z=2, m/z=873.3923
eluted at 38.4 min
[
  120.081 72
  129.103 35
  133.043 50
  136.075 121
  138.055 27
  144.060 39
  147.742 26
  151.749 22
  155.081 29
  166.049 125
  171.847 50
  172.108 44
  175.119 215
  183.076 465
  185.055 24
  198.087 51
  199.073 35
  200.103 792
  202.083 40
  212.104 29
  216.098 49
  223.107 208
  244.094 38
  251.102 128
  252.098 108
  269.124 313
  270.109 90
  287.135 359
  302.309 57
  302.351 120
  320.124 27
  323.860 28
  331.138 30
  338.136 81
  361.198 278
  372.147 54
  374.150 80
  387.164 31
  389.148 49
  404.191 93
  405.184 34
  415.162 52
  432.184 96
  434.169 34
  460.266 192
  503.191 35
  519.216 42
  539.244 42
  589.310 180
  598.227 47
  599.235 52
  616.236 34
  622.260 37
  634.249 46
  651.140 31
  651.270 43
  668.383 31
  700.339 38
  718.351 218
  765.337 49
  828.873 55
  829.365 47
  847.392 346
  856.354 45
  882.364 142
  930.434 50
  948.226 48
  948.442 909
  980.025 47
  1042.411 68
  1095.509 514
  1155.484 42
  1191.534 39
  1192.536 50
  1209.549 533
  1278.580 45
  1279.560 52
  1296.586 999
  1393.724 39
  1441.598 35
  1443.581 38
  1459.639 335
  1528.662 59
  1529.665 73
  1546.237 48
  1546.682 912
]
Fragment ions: 175.119 (y1), 361.198 (y2), 460.266 (y3), 589.310 (y4), 718.351 (y5), 847.392 (y6), 948.442 (y7), 1095.509 (y8), 1209.549 (y9), 1296.586 (y10), 1459.639 (y11), 1546.682 (y12), 200.103 (b2), 287.135 (b3), 651.270 (b6), 700.339 (y5-H2O), 930.434 (y7-H2O), 1191.534 (y9-H2O), 1192.536 (y9-NH3), 1278.580 (y10-H2O), 1279.560 (y10-NH3), 1528.662 (y12-H2O), 1529.665 (y12-NH3), 765.337 (y12-NH3^2), 828.873 (y13-H2O^2), 829.365 (y13-NH3^2), 183.076 (b2-NH3), 269.124 (b3-H2O), 270.109 (b3-NH3), 432.184 (b4-H2O), 519.216 (b5-H2O), 634.249 (b6-NH3), 882.364 (b8-NH3), 172.108 (a2), 198.087 (QS-H2O internal), 202.083 (SN internal), 216.098 (QS internal), 223.107 (SY-CO internal), 251.102 (SY internal), 320.124 (SYS-H2O internal), 338.136 (SYS internal), 120.081 (immonium F), 136.075 (immonium Y)
Candidate sequences: {"AQSYSNFTEEEVWR": 0.99}
Modified residues: none; Chemical formula: C77H108N20O27; Intensity explained: 82%; Backbone bonds with an ion: 12 of 13; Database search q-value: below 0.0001; Precursor neutral mass: 1744.770 Da

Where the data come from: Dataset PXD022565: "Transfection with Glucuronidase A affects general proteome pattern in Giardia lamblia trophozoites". The origin of the sample is Giardia duodenalis assemblage B. Experimental condition: strain: WBC6; material: trophozoites; genotype: wild type (untransfected); medium: modified TYI-S-33. Digestion of the proteins employed trypsin. MS2 spectra: HCD, acquired on Q Exactive HF.